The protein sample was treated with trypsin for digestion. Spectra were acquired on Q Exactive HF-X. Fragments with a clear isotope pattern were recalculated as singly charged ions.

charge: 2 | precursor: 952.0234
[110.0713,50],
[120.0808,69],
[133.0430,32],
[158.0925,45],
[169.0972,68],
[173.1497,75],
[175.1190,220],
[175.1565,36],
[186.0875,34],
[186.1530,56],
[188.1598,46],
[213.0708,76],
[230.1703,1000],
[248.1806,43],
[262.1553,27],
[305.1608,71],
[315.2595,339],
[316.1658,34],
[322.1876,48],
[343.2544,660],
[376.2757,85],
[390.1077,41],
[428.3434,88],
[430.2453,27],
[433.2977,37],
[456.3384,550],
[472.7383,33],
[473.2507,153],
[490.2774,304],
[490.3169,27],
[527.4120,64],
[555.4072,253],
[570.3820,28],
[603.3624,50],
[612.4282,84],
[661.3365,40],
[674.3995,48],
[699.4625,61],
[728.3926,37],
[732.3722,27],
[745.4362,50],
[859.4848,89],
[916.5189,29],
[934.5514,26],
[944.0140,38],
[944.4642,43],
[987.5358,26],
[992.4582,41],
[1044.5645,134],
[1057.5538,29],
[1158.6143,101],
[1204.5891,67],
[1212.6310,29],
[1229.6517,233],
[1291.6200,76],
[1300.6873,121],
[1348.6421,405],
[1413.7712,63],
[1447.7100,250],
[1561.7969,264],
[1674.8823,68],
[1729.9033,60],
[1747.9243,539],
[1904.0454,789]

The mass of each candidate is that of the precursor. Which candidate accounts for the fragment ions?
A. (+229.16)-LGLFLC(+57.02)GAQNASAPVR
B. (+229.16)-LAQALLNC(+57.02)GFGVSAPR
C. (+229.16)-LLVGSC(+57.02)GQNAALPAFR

The peptide is (+229.16)-LLVGSC(+57.02)GQNAALPAFR (C). Matched b and y ions by option: 2 for A, 3 for B and 24 for C.

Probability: 99%
Annotation:
mz,ion
120.0808,imm(F)
133.0430,imm(C(cam))
158.0925,y(1)-NH3
169.0972,internal-PA
175.1190,y(1)
186.0875,internal-GQ
230.1703,tag ion
305.1608,y(2)-NH3
315.2595,a(1)
316.1658,internal-PAF
322.1876,y(2)
343.2544,b(1)
428.3434,a(2)
430.2453,y(8)++
456.3384,b(2)
473.2507,y(4)-NH3
490.2774,y(4)
527.4120,a(3)
555.4072,b(3)
603.3624,y(5)
612.4282,b(4)
674.3995,y(6)
699.4625,b(5)
745.4362,y(7)
859.4848,b(6)
916.5189,b(7)
987.5358,y(9)
1044.5645,b(8)
1158.6143,b(9)
1204.5891,y(11)
1212.6310,b(10)-NH3
1229.6517,b(10)
1291.6200,y(12)
1300.6873,b(11)
1348.6421,y(13)
1413.7712,b(12)
1447.7100,y(14)